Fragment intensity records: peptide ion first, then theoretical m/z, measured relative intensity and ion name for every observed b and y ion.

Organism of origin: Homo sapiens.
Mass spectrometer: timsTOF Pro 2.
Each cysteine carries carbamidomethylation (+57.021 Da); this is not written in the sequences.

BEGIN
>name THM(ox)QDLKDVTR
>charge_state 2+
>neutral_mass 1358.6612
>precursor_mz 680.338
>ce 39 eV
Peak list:
386.149 : 999 "b3+"
846.468 : 621 "y7+"
731.441 : 513 "y6+"
974.527 : 506 "y8+"
375.235 : 493 "y3+"
490.262 : 425 "y4+"
1121.562 : 385 "y9+"
985.441 : 324 "b8+"
742.319 : 297 "b6+"
870.414 : 270 "b7+"
618.357 : 216 "y5+"
END

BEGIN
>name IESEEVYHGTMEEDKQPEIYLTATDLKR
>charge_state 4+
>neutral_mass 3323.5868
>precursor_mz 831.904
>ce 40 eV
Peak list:
804.457 : 999 "y7+"
1066.460 : 865 "b18++"
540.806 : 744 "y9++"
917.541 : 744 "y8+"
352.208 : 691 "y6++"
573.259 : 691 "b10++"
774.425 : 677 "y13++"
710.396 : 623 "y12++"
1080.605 : 610 "y9+"
531.325 : 583 "y4+"
895.986 : 543 "y15++"
243.134 : 523 "b2+"
632.373 : 523 "y5+"
1419.784 : 456 "y12+"
1238.113 : 442 "y21++"
850.383 : 436 "b7+"
1193.689 : 429 "y10+"
1141.073 : 422 "y19++"
1123.002 : 416 "b19++"
1204.534 : 416 "b20++"
416.298 : 402 "y3+"
703.410 : 389 "y6+"
588.251 : 382 "b5+"
1276.551 : 382 "b11+"
825.335 : 322 "b14++"
1001.939 : 322 "b17++"
1319.645 : 275 "y22++"
1145.511 : 228 "b10+"
1261.076 : 60 "b21++"
END

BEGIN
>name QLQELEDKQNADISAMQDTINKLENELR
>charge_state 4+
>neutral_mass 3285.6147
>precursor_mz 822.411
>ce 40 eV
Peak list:
881.444 : 999 "y15++"
773.415 : 631 "y6+"
1031.018 : 631 "y18++"
736.889 : 625 "y12++"
842.413 : 595 "b15++"
1216.116 : 533 "y21++"
901.510 : 447 "y7+"
615.346 : 429 "y10++"
531.289 : 417 "y4+"
802.409 : 417 "y13++"
995.499 : 398 "y17++"
660.331 : 349 "y5+"
937.986 : 313 "y16++"
1015.553 : 306 "y8+"
649.323 : 245 "b11++"
612.335 : 61 "b5+"
END

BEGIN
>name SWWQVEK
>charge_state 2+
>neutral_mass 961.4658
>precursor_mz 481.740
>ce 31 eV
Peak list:
689.362 : 999 "y5+"
276.155 : 825 "y2+"
375.224 : 597 "y3+"
503.282 : 469 "y4+"
274.119 : 236 "b2+"
875.441 : 145 "y6+"
END

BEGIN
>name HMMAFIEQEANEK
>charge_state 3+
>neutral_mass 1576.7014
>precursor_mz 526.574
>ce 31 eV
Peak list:
860.379 : 999 "b7+"
366.172 : 927 "b6++"
618.253 : 914 "b5+"
590.278 : 895 "y5+"
718.337 : 895 "y6+"
461.235 : 699 "y4+"
731.337 : 659 "b6+"
276.155 : 627 "y2+"
390.198 : 568 "y3+"
400.147 : 561 "b3+"
471.184 : 536 "b4+"
359.672 : 522 "y6++"
847.379 : 444 "y7+"
960.463 : 248 "y8+"
988.438 : 157 "b8+"
231.121 : 59 "y4++"
END